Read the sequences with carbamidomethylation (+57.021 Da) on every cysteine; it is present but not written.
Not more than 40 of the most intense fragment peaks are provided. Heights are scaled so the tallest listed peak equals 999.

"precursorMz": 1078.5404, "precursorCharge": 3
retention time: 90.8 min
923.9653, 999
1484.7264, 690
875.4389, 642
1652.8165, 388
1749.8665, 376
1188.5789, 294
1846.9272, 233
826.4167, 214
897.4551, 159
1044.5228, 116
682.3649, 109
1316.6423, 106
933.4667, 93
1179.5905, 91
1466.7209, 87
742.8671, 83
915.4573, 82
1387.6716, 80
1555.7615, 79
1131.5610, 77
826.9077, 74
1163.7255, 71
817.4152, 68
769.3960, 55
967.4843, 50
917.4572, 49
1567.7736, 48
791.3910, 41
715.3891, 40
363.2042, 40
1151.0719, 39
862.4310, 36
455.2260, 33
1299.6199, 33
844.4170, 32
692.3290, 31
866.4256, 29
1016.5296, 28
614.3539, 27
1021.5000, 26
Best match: FLESSQVAAPAAQSPPPAPAQGSFAGSPNAQPR - 0.99
Formula: C142H217N41O46
Precursor mass error: +2.9 ppm
Share of listed intensity explained: 92%
Backbone bonds with an ion: 19 of 32
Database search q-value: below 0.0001
Source protein: Dihydrolipoamide acetyltransferase component of pyruvate dehydrogenase complex (BN1205_011020, A0A0F7UQJ0)
Protein's organism: Toxoplasma gondii
Measured neutral mass: 3232.599 Da
Order taken from the database: F1-Q6, P10-Q13, P28-R33
Annotated peaks:
923.9653, 999 (y19++)
1484.7264, 690 (b15+)
875.4389, 642 (y18++)
1652.8165, 388 (y17+)
1749.8665, 376 (b18+)
1188.5789, 294 (y12+)
1846.9272, 233 (b19+)
826.4167, 214 (y8+)
897.4551, 159 (y9+)
1044.5228, 116 (y10+)
682.3649, 109 (y6+)
1316.6423, 106 (y13+)
933.4667, 93 (b9+)
1179.5905, 91 (?)
1466.7209, 87 (b15-H2O+)
742.8671, 83 (y15++)
915.4573, 82 (b9-H2O+)
1387.6716, 80 (b14+)
1555.7615, 79 (y16+)
1131.5610, 77 (y11+)
826.9077, 74 (y17++)
1163.7255, 71 (?)
817.4152, 68 (?)
769.3960, 55 (y7+)
967.4843, 50 (y20++)
917.4572, 49 (?)
1567.7736, 48 (?)
791.3910, 41 (b7+)
715.3891, 40 (?)
363.2042, 40 (internal-PPPA)
1151.0719, 39 (y24++)
862.4310, 36 (b8+)
455.2260, 33 (internal-PAAQS)
1299.6199, 33 (y13-NH3+)
844.4170, 32 (b8-H2O+)
692.3290, 31 (b6+)
866.4256, 29 (y18-H2O++)
1016.5296, 28 (?)
614.3539, 27 (?)
1021.5000, 26 (?)

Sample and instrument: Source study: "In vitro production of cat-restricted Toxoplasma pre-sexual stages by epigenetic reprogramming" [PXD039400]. Species in the dataset: Homo sapiens and Toxoplasma gondii RH. Experimental condition: strain: RH AP2XII-1 mAID / AP2XI-2 mAID; material: infected human foreskin fibroblast cells; genotype: AP2XII-1 and AP2XI-2 conditional double knockdown (auxin-inducible degron); treatment: indole-3-acetic acid (AP2 depletion); time: 48 h; medium: DMEM with 10% fetal bovine serum. Proteins were digested with trypsin. The data come from Q Exactive HF.